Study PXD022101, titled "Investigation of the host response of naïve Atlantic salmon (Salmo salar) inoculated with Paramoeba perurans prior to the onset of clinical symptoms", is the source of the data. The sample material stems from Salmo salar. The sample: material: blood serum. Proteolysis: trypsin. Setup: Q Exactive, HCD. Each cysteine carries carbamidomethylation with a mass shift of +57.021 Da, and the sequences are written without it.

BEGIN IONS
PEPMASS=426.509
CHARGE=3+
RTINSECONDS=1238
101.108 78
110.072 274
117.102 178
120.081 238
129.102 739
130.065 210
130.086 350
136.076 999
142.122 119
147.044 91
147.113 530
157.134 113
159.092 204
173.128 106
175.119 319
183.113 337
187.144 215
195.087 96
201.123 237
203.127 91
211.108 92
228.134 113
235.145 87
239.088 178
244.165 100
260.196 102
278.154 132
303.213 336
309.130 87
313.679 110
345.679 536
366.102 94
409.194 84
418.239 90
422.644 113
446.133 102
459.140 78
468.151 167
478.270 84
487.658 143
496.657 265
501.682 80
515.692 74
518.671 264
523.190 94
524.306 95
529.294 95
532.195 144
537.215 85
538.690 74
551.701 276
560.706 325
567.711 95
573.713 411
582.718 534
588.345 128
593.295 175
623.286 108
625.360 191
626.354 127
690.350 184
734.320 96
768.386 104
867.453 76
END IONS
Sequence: ITCSASGEWTK + a calcium ion in place of two protons (+37.947 Da) (site open)
Confidence: 40%
Neutral mass: 1276.505 Da
Peaks accounted for: 101.108 -> Imm-K, 129.102 -> y1-H2O+, 130.086 -> y1-NH3+, 147.113 -> y1+, 159.092 -> Imm-W, 187.144 -> a2+, 523.190 -> y9-H2O++, 532.195 -> y9++, 573.713 -> y10-H2O++, 582.718 -> y10++